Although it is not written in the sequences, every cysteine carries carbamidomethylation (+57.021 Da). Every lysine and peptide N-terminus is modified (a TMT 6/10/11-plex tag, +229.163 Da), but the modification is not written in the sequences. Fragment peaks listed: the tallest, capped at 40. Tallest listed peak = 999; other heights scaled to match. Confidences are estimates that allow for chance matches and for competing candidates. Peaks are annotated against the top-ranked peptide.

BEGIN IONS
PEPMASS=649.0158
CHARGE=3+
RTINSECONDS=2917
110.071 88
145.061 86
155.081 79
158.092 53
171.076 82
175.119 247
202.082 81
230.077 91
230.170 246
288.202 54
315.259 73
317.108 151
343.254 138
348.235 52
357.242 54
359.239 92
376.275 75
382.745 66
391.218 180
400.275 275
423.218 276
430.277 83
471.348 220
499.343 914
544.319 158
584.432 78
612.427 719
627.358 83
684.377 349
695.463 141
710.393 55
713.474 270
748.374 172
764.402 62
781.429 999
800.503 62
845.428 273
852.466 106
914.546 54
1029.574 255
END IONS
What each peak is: y1 (175.119) | y2 (288.202) | y3 (359.239) | y4 (430.277) | y5 (544.319) | y7 (748.374) | y8 (845.428) | y8²⁺ (423.218) | b1 (343.254) | b2 (400.275) | b3 (499.343) | b4 (612.427) | b5 (713.474) | b6 (800.503) | b8 (914.546) | b9 (1029.574) | y1-NH3 (158.092) | y6-CH4SO (627.358) | y7-CH4SO (684.377) | y8-CH4SO (781.429) | y8-CH4SO²⁺ (391.218) | y9-CH4SO (852.466) | b5-H2O (695.463) | a1 (315.259) | a3 (471.348) | a4 (584.432) | internal SG (145.061) | internal PG (155.081) | internal SGG (202.082) | internal GGD (230.077) | internal SGGD (317.108) | cleaved tag (230.170)
Call: IGVLTSGGDAPGM(+15.99)NAAIR
P(correct): 99%
Modifications: oxidation on M13 | Molecular formula: C79[13C]4H142N23[15N]O27S | Calculated monoisotopic mass: 1944.0302 Da | Mass error: -2.4 ppm | Explained intensity: 93% | Cleavages seen: 15 of 17 | Observed mass: 1944.026 Da | Residues whose order the peaks leave open: G12-M13

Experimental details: Protein cleavage by trypsin.